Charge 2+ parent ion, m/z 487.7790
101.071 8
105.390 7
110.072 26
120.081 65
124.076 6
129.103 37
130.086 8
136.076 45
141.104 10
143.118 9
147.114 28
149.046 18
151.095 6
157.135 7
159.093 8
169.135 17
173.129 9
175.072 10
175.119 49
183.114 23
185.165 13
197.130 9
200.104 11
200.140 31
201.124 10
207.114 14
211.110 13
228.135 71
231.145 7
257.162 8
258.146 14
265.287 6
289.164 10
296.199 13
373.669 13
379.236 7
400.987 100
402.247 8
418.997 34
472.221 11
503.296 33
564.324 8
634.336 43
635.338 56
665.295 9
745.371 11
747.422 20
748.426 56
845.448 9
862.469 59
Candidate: INIMTNLR
Confidence: 99%
Molecular formula: C41H75N13O12S
Matched intensity: 24%
Bond coverage: 5 of 7
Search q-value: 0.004
Protein match: Ribosome assembly protein RSM22, mitochondrial (RSM22, P36056)
Protein's organism: Saccharomyces cerevisiae
Neutral mass: 973.543 Da
Order not fixed by the main ion series: I1-N2, N6-L7
Peaks accounted for:
101.071 8 ?
105.390 7 ?
110.072 26 ?
120.081 65 ?
124.076 6 ?
129.103 37 ?
130.086 8 ?
136.076 45 ?
141.104 10 ?
143.118 9 ?
147.114 28 ?
149.046 18 ?
151.095 6 ?
157.135 7 ?
159.093 8 ?
169.135 17 ?
173.129 9 ?
175.072 10 ?
175.119 49 y1
183.114 23 ?
185.165 13 ?
197.130 9 ?
200.104 11 ?
200.140 31 a2
201.124 10 ?
207.114 14 ?
211.110 13 b2-NH3
228.135 71 b2
231.145 7 ?
257.162 8 ?
258.146 14 ?
265.287 6 ?
289.164 10 ?
296.199 13 ?
373.669 13 ?
379.236 7 ?
400.987 100 ?
402.247 8 y3
418.997 34 ?
472.221 11 ?
503.296 33 y4
564.324 8 ?
634.336 43 y5
635.338 56 ?
665.295 9 ?
745.371 11 ?
747.422 20 y6
748.426 56 ?
845.448 9 ?
862.469 59 ?

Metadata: Taxon: Saccharomyces cerevisiae. Sample details: material: mitochondria; genotype: wild type; method: Orbitrap Exploris 480, DDA positive mode. The digest was prepared with trypsin. The peptide ions were fragmented by HCD.